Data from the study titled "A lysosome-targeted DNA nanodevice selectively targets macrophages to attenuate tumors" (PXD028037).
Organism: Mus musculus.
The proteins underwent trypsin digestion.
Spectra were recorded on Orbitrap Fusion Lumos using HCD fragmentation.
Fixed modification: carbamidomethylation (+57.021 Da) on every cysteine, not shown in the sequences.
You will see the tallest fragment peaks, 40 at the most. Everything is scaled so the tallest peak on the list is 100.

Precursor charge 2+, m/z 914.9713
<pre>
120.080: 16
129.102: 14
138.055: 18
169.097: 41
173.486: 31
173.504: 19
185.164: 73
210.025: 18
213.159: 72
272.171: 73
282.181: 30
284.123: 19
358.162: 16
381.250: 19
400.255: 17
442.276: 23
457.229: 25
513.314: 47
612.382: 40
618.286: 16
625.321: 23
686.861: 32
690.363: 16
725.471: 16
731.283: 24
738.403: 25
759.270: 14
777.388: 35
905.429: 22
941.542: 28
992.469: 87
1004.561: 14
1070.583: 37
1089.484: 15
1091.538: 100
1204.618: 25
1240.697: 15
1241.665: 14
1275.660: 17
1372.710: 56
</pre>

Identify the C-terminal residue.
Lysine, i.e. K.

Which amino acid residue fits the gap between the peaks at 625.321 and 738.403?
It works out to 113.082, which fits leucine or isoleucine (L/I) (residue mass 113.084).

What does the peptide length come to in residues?
It contains 17 residues.

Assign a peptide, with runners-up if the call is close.
  VLEDPAIVSDENFGPVK 99%

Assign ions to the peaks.
120.080: imm F
129.102: y1-H2O
169.097: int(PA)
185.164: a2
213.159: b2
282.181: int(PAI)
284.123: int(DPA)
358.162: int(LED)
381.250: int(PAIV)
400.255: y4
457.229: b4
625.321: b6
686.861: y13 2+
738.403: b7
905.429: y8
992.469: y9
1091.538: y10
1204.618: y11
1275.660: y12
1372.710: y13

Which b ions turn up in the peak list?
b2, b4, b6 and b7.

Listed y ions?
y4, y8, y9, y10, y11, y12 and y13.